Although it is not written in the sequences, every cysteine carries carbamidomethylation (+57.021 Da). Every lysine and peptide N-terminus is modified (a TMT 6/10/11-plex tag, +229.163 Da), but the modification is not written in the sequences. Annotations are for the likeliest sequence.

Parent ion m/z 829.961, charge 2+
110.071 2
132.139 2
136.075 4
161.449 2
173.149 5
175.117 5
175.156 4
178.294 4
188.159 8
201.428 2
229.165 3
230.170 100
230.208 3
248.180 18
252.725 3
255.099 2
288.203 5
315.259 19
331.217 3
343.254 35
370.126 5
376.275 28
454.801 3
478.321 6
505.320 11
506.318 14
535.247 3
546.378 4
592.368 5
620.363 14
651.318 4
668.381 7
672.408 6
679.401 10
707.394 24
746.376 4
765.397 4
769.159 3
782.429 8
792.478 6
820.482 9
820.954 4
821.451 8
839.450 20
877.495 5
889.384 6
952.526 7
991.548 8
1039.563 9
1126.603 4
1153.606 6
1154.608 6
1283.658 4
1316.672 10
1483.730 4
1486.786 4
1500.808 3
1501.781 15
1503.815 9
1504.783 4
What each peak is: [(376.275, "y1 +K"), (505.320, "y2 +E"), (668.381, "y3 +Y"), (782.429, "y4 +N"), (839.450, "y5 +G"), (952.526, "y6 +I"), (1039.563, "y7 +S"), (1153.606, "y8 +N"), (1316.672, "y9 +Y"), (343.254, "b1 +L"), (506.318, "b2 +Y"), (620.363, "b3 +N"), (707.394, "b4 +S"), (820.482, "b5 +I"), (877.495, "b6 +G"), (991.548, "b7 +N"), (1154.608, "b8 +Y"), (1283.658, "b9 +E"), (765.397, "y4-NH3"), (315.259, "a1"), (478.321, "a2"), (592.368, "a3"), (679.401, "a4"), (792.478, "a5"), (820.954, "precursor-H2O^2"), (821.451, "precursor-NH3^2"), (136.075, "imm. Y"), (230.170, "cleaved tag")]
Match: LYNSIGNYEK
Assignment confidence: 99%
Lower-ranked matches: none close
Modifications: only the fixed ones
Chemical formula: C70[13C]8H121N15[15N]2O22
Theoretical neutral mass: 1657.9081 Da
Matched intensity: 72%
Bonds covered: 9 of 9
Measured neutral mass: 1657.907 Da

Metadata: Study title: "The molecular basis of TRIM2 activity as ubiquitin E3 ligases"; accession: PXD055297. Species in the dataset: Homo sapiens and Mus musculus. Sample conditions: method: TMT isobaric labelling, high pH reversed-phase fractionation, nanoLC-MS/MS DDA; fraction: fraction 3. Digestion protease: trypsin. Fragmentation = HCD.